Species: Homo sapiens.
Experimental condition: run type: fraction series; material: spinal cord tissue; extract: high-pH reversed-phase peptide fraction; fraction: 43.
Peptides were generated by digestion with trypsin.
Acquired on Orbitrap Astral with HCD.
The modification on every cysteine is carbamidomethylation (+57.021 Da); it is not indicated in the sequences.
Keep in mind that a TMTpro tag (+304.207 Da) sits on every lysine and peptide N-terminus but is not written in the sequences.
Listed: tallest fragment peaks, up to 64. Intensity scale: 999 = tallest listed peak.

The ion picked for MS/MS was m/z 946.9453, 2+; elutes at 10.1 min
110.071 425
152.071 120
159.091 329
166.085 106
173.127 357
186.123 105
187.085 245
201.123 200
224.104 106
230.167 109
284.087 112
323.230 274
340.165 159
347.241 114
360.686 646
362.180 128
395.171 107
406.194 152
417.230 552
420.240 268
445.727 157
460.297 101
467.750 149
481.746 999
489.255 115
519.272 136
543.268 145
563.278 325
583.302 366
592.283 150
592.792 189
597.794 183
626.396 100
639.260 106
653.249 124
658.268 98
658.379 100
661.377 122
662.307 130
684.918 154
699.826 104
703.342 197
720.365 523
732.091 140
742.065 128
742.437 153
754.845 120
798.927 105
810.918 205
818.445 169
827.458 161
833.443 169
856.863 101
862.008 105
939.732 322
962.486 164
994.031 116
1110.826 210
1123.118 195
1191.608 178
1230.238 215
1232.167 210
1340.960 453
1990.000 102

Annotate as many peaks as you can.
  110.071 immonium H
  166.085 y1
  406.194 internal LEY
  420.240 b1
  563.278 b6 2+
  583.302 b2
  597.794 b7-H2O 2+
  662.307 b8-H2O 2+
  699.826 b9 2+
  720.365 b3
  833.443 b4
  962.486 b5

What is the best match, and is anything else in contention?
DYHLEYSEGESLF
Probability: 99%
Not ruled out: none

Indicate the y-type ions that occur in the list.
y1.

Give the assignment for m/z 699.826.
m/z 699.826 is b9 2+: the first 9 residues (DYHLEYSEG), charge 2+.

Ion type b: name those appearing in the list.
b1, b2, b3, b4, b5, b6 and b9.

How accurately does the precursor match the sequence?
With a calculated m/z of 946.9473, the error comes to -2.1 ppm.